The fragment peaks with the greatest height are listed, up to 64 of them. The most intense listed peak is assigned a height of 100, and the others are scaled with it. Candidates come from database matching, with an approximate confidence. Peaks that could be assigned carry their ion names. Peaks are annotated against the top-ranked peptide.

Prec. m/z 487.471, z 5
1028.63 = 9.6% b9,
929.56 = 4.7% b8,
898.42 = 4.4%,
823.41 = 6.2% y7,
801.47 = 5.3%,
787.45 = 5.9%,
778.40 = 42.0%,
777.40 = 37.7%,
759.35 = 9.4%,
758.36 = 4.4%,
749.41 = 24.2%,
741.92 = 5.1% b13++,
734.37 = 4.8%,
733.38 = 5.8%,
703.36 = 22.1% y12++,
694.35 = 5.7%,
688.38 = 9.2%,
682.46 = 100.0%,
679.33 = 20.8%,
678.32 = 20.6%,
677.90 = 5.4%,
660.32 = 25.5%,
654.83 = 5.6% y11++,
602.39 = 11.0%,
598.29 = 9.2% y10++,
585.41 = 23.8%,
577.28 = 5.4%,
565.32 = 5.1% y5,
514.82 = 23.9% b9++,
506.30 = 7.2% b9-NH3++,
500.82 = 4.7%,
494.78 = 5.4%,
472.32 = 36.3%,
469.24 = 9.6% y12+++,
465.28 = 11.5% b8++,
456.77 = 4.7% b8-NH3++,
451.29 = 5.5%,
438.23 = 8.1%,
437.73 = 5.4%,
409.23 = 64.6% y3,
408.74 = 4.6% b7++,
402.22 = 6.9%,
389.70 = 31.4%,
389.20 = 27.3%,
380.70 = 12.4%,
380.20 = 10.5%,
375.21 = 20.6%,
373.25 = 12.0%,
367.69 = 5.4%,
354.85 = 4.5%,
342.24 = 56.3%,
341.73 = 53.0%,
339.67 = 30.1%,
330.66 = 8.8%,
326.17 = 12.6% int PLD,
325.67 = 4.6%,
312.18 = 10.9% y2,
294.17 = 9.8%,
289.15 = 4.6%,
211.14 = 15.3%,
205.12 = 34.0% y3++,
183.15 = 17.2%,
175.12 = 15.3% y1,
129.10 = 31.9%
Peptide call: KIASRPYIVPLDEKEEGVPHR, 99%
Mods: none | Chemical formula: C109H177N31O32 | Calculated mass: 2432.3176 Da | Explained intensity: 25% | Cleavages seen: 11 of 20 | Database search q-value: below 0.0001 | Protein match: NUDIX hydrolase (Amuc_0278, B2UMR4) | Position in protein: 201-221
Likely interfering peptide: HRPGETVPLVVVR [z=3] - b2 (294.17) | y3 (373.25) | y4 (472.32) | b5 (577.28) | y5 (585.41) | y6 (682.46) | b7 (777.40)

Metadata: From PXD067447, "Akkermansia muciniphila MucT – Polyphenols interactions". Sample from Akkermansia muciniphila ATCC BAA-835. The sample: strain: MucT (ATCC BAA-835); material: cells; medium: basal medium; treatment: vehicle control; time: 12 h. Digestion of the proteins employed trypsin. The peptide ions were fragmented by HCD; the mass spectrometer was Orbitrap Exploris 480.